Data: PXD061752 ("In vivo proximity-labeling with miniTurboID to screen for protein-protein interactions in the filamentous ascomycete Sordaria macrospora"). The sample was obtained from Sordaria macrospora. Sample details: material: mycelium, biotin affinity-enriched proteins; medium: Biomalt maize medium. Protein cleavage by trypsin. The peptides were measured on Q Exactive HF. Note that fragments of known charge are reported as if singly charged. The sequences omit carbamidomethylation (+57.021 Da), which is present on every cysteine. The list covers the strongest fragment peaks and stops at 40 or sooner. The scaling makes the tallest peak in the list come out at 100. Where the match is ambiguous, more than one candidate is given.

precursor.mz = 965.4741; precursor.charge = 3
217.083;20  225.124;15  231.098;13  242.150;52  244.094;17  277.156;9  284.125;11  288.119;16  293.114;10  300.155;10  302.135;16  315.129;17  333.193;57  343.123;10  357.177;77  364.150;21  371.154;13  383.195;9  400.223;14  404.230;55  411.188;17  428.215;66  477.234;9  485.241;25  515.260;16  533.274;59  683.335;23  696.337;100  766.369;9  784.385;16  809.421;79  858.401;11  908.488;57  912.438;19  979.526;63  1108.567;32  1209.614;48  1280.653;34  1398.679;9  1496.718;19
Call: LQDAPSATQSTAGGLSEATEAVLYEAWK
How sure: secure, 99%
Alternative assignments: nothing close
Intensity explained: 94% | Species: Sordaria macrospora
Annotation: {"int(SE)": 217.083, "b2-NH3": 225.124, "int(TE)": 231.098, "b2": 242.150, "int(QD)": 244.094, "int(LY)": 277.156, "int(DAP)": 284.125, "int(SEA)": 288.119, "int(YE)": 293.114, "int(EAV)": 300.155, "int(EAT)": 302.135, "int(QDA)": 315.129, "y2": 333.193, "b3": 357.177, "int(YEA)": 364.150, "int(DAPS)": 371.154, "y3": 404.230, "b4-NH3": 411.188, "b4": 428.215, "int(LYEA)": 477.234, "y4-H2O": 515.260, "y4": 533.274, "b7": 683.335, "y5": 696.337, "b8-H2O": 766.369, "b8": 784.385, "y6": 809.421, "y7": 908.488, "b9": 912.438, "y8": 979.526, "y9": 1108.567, "y10": 1209.614, "y11": 1280.653, "b15": 1398.679, "y13": 1496.718}